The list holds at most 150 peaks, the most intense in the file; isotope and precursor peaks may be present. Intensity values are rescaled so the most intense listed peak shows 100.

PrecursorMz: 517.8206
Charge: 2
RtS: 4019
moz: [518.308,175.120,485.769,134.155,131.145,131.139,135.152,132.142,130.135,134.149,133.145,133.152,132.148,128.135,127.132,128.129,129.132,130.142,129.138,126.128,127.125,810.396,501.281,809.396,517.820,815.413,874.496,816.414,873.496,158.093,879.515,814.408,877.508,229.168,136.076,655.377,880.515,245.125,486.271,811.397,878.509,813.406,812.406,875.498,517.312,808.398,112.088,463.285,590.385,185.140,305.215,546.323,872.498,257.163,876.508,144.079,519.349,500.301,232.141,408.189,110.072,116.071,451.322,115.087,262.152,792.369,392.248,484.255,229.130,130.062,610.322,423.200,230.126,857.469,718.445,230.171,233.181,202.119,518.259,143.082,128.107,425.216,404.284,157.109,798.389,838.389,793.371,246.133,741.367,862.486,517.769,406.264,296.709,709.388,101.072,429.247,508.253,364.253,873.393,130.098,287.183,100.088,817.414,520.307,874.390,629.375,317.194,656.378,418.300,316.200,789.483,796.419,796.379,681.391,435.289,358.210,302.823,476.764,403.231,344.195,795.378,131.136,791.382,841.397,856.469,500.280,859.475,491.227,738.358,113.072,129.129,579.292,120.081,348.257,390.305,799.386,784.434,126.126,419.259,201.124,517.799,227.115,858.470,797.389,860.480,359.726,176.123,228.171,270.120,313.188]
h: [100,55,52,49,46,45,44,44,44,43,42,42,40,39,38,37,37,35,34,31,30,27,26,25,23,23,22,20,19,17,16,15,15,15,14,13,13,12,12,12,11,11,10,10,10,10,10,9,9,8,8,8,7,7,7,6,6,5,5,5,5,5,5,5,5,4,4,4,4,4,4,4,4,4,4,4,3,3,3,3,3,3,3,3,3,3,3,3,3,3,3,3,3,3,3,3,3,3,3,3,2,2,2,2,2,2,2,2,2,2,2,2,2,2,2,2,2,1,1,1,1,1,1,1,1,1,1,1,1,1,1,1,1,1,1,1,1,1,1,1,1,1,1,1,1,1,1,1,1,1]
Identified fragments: y1 = 175.120; y3 = 317.194; y6 = 629.375; b1 = 406.264; b3 = 590.385; b4 = 718.445; b5 = 789.483; y1-H2O = 157.109; y1-NH3 = 158.093; y2-NH3 = 229.130; prec(2+) = 517.820; Q immonium = 101.072; R-NH3 immonium = 112.088; whole tag = 305.215; tag reporter = 126.126; tag reporter = 126.128; tag reporter = 127.125; tag reporter = 127.132; tag reporter = 128.129; tag reporter = 128.135; tag reporter = 129.129; tag reporter = 129.132; tag reporter = 129.138; tag reporter = 130.135; tag reporter = 130.142; tag reporter = 131.136; tag reporter = 131.139; tag reporter = 131.145; tag reporter = 132.142; tag reporter = 132.148; tag reporter = 133.145; tag reporter = 133.152; tag reporter = 134.149; tag reporter = 134.155; tag reporter = 135.152; y1 iso1 = 176.123
Peptide: (+304.21)-TLAQAAR, 85% or something unlisted, 15%
Matched intensity: 53%; Bond coverage: 5 of 6; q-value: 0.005; Protein match: Talin-2 (Tln2, Q71LX4); Protein positions: 1133-1139; Protein's organism: Mus musculus; Observed mass: 1033.627 Da; Order not fixed by the main ion series: L2-A3

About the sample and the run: Organism(s): Mus musculus. The sample: run type: fraction series; material: liver; fraction: 31. Protease for the digest: trypsin. The fragmentation method was HCD, and the measurements were made on Orbitrap Exploris 480.